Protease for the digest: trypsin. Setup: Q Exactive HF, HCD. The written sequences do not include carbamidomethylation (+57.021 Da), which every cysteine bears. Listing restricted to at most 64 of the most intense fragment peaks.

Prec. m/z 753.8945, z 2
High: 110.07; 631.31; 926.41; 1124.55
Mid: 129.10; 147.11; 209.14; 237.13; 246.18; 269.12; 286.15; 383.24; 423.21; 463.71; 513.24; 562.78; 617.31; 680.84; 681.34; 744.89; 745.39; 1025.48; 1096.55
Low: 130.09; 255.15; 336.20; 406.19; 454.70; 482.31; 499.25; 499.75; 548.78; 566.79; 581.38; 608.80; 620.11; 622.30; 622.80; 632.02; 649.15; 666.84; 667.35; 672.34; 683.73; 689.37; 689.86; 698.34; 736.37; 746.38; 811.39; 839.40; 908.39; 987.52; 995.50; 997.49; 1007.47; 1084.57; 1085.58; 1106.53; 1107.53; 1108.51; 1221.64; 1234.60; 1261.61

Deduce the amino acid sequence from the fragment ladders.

Taking the precursor at m/z 753.8945 with its charge of 2+, we get a neutral mass of 1505.774 Da.

y series, C-terminal end first, starting from the mass of water plus a proton (19.018):
y1 147.11: +128.09 = K
y2 246.18: +99.07 = V
y3 383.24: +137.06 = H
y4 482.31: +99.07 = V
y5 581.38: +99.07 = V
y? 987.52: +406.14 = a stretch that the mass alone does not identify
y? 1084.57: +97.05 = P
y? 1221.64: +137.07 = H
Remaining mass between the last y ion and MH+: 285.14 = tentatively E + R, or V + W, order unknown

Stepping through the b ions from the N-terminus, beginning from a proton (1.007):
b2 286.15: +285.14 = tentatively E + R, or V + W, order unknown
b3 423.21: +137.06 = H
b? 811.39: +388.18 = a stretch that the mass alone does not identify
b? 926.41: +115.02 = D
b? 1025.48: +99.07 = V
b? 1124.55: +99.07 = V
b? 1261.61: +137.06 = H
Interval from the last b ion to the full peptide (MH+ less H2O): 227.16 = tentatively K + V, order unknown

Across the two ladders, b 811.39 to the complement of y 987.52: 291.12 = tentatively Q + Y, order unknown

From these steps alone: {285.14}HP{291.12}DVVHVK.

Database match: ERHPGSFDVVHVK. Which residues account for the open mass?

ER weighs 285.144, for the gap of 285.14.
GSF weighs 291.122, for the gap of 291.12.
Peptide mass: 1505.774 Da (calculated).

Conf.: 99%
Ion assignments: y1 147.11 | y2 246.18 | y3 383.24 | y4 482.31 | y5 581.38 | y9 987.52 | y10 1084.57 | y11 1221.64 | y12++ 689.37 | b2 286.15 | b3 423.21 | b7 811.39 | b8 926.41 | b8++ 463.71 | b9 1025.48 | b9++ 513.24 | b10 1124.55 | b10++ 562.78 | b11 1261.61 | b11++ 631.31 | b12++ 680.84 | y1-H2O 129.10 | y1-NH3 130.09 | b2-NH3 269.12 | b3-NH3 406.19 | b8-H2O 908.39 | b8-H2O++ 454.70 | b9-H2O 1007.47 | b10-H2O 1106.53 | b10-NH3 1107.53 | b11-H2O++ 622.30 | a9 997.49 | a10 1096.55 | parent-H2O++ 744.89 | parent-NH3++ 745.39 | int VH-CO 209.14 | int VH 237.13 | int VVH 336.20 | immonium H 110.07 | b11-H2O++ M+1 622.80 | b12++ M+1 681.34 | y10 M+1 1085.58